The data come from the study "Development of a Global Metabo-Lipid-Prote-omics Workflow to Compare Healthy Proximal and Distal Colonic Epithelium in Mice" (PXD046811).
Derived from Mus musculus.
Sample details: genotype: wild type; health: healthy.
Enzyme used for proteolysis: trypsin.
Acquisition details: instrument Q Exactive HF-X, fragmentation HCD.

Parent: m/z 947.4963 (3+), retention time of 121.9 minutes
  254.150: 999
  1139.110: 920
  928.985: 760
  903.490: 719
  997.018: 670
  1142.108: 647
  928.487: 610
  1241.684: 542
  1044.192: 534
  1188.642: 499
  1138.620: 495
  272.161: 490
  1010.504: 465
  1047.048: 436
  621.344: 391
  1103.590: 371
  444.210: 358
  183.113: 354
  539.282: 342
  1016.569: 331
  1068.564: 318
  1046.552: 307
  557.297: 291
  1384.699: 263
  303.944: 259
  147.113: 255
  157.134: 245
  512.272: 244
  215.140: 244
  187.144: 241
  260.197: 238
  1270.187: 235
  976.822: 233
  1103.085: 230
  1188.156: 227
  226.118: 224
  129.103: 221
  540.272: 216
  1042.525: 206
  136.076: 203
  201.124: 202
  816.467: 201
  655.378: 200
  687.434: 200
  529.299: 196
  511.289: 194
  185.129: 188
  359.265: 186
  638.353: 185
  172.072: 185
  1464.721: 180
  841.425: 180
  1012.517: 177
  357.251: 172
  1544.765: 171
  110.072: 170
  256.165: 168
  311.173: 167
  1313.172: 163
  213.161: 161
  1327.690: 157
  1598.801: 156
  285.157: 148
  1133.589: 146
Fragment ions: 110.07: imm. H, 187.14: a_2, 215.14: b_2, 444.21: b_4, 529.30: a_5, 539.28: b_5-H2O, 540.27: b_5-NH3, 557.30: b_5, 621.34: y_11 2+, 816.47: y_7, 841.43: y_15 2+, 903.49: y_8, 928.49: b_8-H2O, 1012.52: b_18 2+, 1016.57: y_9, 1068.56: y_19 2+, 1133.59: y_20-NH3 2+, 1142.11: y_20 2+, 1241.68: y_11, 1313.17: y_23 2+, 1544.77: y_14, 1598.80: b_14
First choice: LTDNIFLEVLHSTDPQLSEAQSILR isolated at M+1 [strong]
Modified residues: none | Residues the ladder does not order: L1-T2, D3-N4, L7-L10, S12-D14, P15-Q16, E19-R25